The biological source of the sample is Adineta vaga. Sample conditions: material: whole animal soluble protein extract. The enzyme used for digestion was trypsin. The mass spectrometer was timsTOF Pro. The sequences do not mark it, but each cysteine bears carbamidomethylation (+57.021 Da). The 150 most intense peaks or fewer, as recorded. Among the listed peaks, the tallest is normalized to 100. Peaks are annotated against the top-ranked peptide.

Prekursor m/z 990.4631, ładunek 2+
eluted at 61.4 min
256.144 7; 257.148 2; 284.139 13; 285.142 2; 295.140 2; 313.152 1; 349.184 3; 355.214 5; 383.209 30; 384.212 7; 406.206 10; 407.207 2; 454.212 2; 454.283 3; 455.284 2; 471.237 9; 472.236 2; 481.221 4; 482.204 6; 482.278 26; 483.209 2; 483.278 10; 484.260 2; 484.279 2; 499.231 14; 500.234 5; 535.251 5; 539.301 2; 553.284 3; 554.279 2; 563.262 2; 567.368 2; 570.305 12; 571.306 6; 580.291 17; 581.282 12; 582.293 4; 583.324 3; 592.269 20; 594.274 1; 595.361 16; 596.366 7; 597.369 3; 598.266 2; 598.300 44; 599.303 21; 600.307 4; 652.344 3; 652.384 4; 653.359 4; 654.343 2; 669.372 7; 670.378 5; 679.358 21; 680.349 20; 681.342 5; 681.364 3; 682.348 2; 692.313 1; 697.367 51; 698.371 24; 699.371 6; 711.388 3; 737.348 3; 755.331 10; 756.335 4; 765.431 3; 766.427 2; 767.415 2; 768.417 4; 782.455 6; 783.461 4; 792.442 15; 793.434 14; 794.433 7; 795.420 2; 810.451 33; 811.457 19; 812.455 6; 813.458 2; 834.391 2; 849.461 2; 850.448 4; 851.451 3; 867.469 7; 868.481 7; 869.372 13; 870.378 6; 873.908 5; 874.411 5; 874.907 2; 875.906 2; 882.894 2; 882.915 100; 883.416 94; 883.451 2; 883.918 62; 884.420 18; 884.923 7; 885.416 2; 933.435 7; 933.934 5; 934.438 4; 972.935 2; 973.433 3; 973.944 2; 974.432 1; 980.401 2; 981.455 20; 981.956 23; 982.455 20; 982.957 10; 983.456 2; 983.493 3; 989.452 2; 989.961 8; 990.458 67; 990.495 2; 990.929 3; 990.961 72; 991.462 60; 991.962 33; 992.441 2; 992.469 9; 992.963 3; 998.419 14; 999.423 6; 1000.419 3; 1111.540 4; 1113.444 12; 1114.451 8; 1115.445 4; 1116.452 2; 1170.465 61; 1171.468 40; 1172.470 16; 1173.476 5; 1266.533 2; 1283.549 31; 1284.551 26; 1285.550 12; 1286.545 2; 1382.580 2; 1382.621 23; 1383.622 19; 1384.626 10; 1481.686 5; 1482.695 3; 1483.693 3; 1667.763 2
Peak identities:
349.184	y3
406.206	y4
535.251	y5
592.269	y6
755.331	y7
869.372	y8
998.419	y9
1113.444	y10
1170.465	y11
1283.549	y12
1382.621	y13
1481.686	y14
1667.763	y15
834.391	y15^2+
882.915	y16^2+
933.435	y17^2+
313.152	b3
499.231	b4
598.300	b5
697.367	b6
810.451	b7
867.469	b8
1111.540	b10
980.401	y9-H2O
1266.533	y12-NH3
873.908	y16-H2O^2+
295.140	b3-H2O
481.221	b4-H2O
482.204	b4-NH3
580.291	b5-H2O
679.358	b6-H2O
792.442	b7-H2O
849.461	b8-H2O
850.448	b8-NH3
471.237	a4
570.305	a5
669.372	a6
782.455	a7
981.455	parent-H2O^2+
990.458	parent^2+
256.144	int(PW-CO)
284.139	int(PW)
383.209	int(PWV)
482.278	int(PWVV)
595.361	int(PWVVI)
652.384	int(PWVVIG)
257.148	int(PW-CO) iso1
285.142	int(PW) iso1
384.212	int(PWV) iso1
407.207	y4 iso1
472.236	a4 iso1
483.209	b4-NH3 iso1
483.278	int(PWVV) iso1
484.279	int(PWVV) iso2
500.234	b4 iso1
571.306	a5 iso1
596.366	int(PWVVI) iso1
597.369	int(PWVVI) iso2
599.303	b5 iso1
600.307	b5 iso2
670.378	a6 iso1
698.371	b6 iso1
699.371	b6 iso2
756.335	y7 iso1
783.461	a7 iso1
811.457	b7 iso1
812.455	b7 iso2
813.458	b7 iso3
851.451	b8-NH3 iso1
870.378	y8 iso1
874.411	y16-H2O^2+ iso1
874.907	y16-H2O^2+ iso2
883.416	y16^2+ iso1
883.918	y16^2+ iso2
884.420	y16^2+ iso3
933.934	y17^2+ iso1
934.438	y17^2+ iso2
981.956	parent-H2O^2+ iso1
982.455	parent-H2O^2+ iso2
982.957	parent-H2O^2+ iso3
990.961	parent^2+ iso1
991.462	parent^2+ iso2
991.962	parent^2+ iso3
999.423	y9 iso1
1000.419	y9 iso2
1114.451	y10 iso1
1171.468	y11 iso1
1172.470	y11 iso2
1173.476	y11 iso3
1284.551	y12 iso1
1285.550	y12 iso2
1286.545	y12 iso3
1383.622	y13 iso1
1384.626	y13 iso2
1482.695	y14 iso1
1483.693	y14 iso2
Potential peptides:
- NTPWVVIGDENYGEGSSR, 99%
Modifications: none; Formula: C85H126N24O31; Monoisotopic mass: 1978.9021 Da; Precursor mass error: +4.8 ppm; Matched intensity: 88%; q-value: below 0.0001; Measured neutral mass: 1978.912 Da